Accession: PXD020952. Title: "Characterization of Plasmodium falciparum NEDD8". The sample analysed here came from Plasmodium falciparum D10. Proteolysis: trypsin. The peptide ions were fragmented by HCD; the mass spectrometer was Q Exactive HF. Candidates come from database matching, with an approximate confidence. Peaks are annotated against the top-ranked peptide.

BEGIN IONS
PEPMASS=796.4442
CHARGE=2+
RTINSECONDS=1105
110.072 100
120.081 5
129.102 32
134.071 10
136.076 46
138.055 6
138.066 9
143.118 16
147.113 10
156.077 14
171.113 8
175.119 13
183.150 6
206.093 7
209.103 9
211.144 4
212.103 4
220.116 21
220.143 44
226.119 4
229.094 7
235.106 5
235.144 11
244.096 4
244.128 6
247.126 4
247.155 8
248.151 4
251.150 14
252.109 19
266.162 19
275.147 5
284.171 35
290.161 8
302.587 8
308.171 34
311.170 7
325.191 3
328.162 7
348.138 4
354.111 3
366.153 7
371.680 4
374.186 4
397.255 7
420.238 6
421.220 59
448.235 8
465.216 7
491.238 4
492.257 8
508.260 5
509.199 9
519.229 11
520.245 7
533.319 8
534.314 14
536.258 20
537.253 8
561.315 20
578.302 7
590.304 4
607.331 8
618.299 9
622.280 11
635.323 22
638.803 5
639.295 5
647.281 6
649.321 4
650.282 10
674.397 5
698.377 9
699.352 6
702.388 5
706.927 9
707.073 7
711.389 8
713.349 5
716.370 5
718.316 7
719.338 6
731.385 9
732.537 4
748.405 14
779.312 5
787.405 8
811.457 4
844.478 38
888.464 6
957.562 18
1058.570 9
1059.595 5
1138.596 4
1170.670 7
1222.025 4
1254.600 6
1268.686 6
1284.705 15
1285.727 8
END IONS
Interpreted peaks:
- 147.11: y1 +K
- 284.17: y2 +H
- 397.26: y3 +L
- 534.31: y4 +H
- 844.48: y7 +PNV
- 957.56: y8 +L
- 1170.67: y10 +NV
- 1284.71: y11 +N
- 711.39: y12²⁺ +H
- 171.11: b2 +VA
- 308.17: b3 +H
- 536.26: b5 +NN
- 635.32: b6 +V
- 748.41: b7 +L
- 1058.57: b10 +PNV
- 129.10: y1-H2O
- 266.16: y2-H2O
- 290.16: b3-H2O
- 519.23: b5-NH3
- 618.30: b6-NH3
- 731.39: b7-NH3
- 143.12: a2
- 508.26: a5
- 607.33: a6
- 311.17: PNV internal
- 328.16: NNV internal
- 366.15: HNN internal
- 465.22: HNNV internal
- 561.32: PNVHL internal
- 698.38: PNVHLH internal
- 110.07: imm. H
Match: VAHNNVLPNVHLHK, 0.99
Chemical formula: C71H114N24O18; Error: -0.3 ppm; Residues whose order the peaks leave open: V1-A2, P8-V10